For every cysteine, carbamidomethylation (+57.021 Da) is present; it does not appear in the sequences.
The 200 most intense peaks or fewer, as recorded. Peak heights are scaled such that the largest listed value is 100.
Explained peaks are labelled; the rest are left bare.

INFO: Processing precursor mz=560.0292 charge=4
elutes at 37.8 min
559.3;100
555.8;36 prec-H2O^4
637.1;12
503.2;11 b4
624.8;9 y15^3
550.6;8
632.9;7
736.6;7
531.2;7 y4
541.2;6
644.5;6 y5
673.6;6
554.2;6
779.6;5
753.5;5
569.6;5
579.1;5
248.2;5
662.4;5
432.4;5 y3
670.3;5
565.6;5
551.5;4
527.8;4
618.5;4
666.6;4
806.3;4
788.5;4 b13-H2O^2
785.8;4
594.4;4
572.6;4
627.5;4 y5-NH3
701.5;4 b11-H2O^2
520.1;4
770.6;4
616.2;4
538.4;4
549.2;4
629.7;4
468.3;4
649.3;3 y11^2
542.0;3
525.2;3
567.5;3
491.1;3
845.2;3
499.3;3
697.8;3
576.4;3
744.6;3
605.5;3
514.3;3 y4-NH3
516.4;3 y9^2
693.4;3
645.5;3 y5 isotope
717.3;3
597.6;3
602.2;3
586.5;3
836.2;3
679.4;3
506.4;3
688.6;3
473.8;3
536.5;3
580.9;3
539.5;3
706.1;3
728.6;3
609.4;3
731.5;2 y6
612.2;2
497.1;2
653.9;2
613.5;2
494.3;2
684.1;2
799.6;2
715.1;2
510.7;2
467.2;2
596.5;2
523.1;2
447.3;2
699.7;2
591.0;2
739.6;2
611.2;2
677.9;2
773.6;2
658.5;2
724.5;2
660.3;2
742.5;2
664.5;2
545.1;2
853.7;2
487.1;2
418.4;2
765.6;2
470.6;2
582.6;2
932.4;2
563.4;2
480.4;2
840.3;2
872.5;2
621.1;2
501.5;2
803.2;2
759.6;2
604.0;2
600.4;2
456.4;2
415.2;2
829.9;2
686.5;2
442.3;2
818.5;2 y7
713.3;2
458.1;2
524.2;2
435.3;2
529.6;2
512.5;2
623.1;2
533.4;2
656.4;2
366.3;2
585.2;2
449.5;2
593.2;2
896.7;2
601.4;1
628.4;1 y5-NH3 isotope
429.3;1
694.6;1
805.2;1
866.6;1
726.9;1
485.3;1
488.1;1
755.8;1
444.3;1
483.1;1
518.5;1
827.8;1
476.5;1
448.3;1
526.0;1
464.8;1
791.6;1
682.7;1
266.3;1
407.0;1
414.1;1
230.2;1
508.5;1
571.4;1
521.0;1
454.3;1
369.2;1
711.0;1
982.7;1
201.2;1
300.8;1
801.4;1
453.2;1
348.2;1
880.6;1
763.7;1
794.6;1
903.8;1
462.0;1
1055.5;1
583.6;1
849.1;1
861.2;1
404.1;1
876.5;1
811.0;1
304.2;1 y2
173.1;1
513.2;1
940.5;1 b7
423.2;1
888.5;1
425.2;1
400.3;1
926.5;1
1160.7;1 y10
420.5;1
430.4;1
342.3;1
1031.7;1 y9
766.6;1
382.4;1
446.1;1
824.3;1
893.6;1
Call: EVHHHNWHEVNSSLVKER
Estimated probability: 0.99
Modifications: none
Backbone bonds with an ion: 11 of 17
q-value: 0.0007
Protein: Myomesin-2 (MYOM2, A0A6J0SPQ0)
Location: 743-760
Precursor neutral mass: 2236.088 Da

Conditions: The sample originates from Pogona vitticeps. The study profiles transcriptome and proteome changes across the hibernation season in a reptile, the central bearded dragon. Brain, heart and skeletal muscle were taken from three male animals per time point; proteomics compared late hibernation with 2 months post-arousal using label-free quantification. The digest was prepared with trypsin. Which instrument? Orbitrap Fusion Lumos. Fragment tolerance: 0.5 m/z.